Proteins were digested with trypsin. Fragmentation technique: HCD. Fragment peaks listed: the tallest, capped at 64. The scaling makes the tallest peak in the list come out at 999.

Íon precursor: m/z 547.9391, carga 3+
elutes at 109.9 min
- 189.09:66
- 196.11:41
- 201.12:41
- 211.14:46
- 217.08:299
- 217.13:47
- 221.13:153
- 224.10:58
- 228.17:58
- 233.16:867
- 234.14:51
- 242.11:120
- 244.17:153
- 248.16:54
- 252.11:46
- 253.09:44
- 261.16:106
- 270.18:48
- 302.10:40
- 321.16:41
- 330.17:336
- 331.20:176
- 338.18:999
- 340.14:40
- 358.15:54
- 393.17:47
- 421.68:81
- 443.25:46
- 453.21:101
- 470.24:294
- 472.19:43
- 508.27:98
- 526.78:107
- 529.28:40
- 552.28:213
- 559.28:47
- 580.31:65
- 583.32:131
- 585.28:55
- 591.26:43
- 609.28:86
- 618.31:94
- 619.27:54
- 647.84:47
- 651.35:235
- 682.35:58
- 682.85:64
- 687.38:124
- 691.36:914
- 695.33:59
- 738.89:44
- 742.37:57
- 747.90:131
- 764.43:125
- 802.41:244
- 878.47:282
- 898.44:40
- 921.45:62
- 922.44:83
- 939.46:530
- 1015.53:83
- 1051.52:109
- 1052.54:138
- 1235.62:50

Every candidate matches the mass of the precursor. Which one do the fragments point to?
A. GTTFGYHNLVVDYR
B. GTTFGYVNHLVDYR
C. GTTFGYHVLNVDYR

A

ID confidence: very strong, 99%
Fragment annotation: 338.18: y2, 453.21: y3, 552.28: y4, 651.35: y5, 764.43: y6, 878.47: y7, 1015.53: y8, 508.27: y8²⁺, 1235.62: y10, 618.31: y10²⁺, 742.37: y12²⁺, 321.16: y2-NH3, 242.11: b3-H2O, 358.15: GYH internal, 472.19: GYHN internal